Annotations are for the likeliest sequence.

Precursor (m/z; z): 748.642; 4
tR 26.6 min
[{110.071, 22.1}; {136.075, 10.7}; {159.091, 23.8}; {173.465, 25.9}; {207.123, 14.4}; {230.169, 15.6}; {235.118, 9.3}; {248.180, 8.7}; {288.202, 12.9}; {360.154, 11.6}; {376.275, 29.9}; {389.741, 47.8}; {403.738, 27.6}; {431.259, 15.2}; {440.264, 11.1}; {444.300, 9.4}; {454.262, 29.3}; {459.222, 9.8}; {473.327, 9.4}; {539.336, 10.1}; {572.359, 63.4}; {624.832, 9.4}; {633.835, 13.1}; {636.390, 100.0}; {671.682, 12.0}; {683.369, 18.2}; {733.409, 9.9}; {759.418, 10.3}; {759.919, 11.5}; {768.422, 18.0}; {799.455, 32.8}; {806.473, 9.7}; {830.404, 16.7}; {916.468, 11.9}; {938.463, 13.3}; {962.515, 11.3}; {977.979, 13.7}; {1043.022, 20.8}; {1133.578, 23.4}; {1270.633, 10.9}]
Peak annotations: 376.28 (y1), 539.34 (y2), 636.39 (y3), 799.46 (y4), 962.52 (y5), 1133.58 (y7), 1270.63 (y8), 1043.02 (y15 2+), 444.30 (b2), 572.36 (b3), 806.47 (b5), 403.74 (b5 2+), 454.26 (b6 2+), 633.84 (b9 2+), 683.37 (b10 2+), 768.42 (b12 2+), 624.83 (b9-H2O 2+), 759.42 (b12-H2O 2+), 207.12 (internal PH-CO), 235.12 (internal PH), 360.15 (internal PFD), 459.22 (internal PFDV), 110.07 (H immonium), 136.08 (Y immonium), 159.09 (W immonium), 230.17 (tag ion), 759.92 (b12-H2O 2+ 13C)
Best match: (+229.16)-TLQPHTPFDVVAWHGNYYPYK(+229.16), 0.99
Modified residues: a TMT 6/10/11-plex tag on the N-terminus and a TMT 6/10/11-plex tag on K21
Monoisotopic mass: 2990.5485 Da
Share of listed intensity explained: 73%
Backbone bonds with an ion: 14 of 20
Protein: homogentisate 1,2-dioxygenase (CTHT_0044520, G0S946)
Protein positions: 276-296
Protein's organism: Chaetomium thermophilum
Residues the ladder does not order: T1-L2, P4-H5, P7-D9, V11-A12, G15-N16

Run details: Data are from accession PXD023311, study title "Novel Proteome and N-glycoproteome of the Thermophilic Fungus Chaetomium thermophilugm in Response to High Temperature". Organism of origin: Thermochaetoides thermophila. The sample: strain: CGMCC 3.17990; material: mycelium; medium: CCM medium; time: 3 days growth; temperature: 30, 50 and 55 °C mixed in one TMT set; fraction: 4. Proteolysis: trypsin. Precursors were fragmented using HCD; instrument: Q Exactive Plus.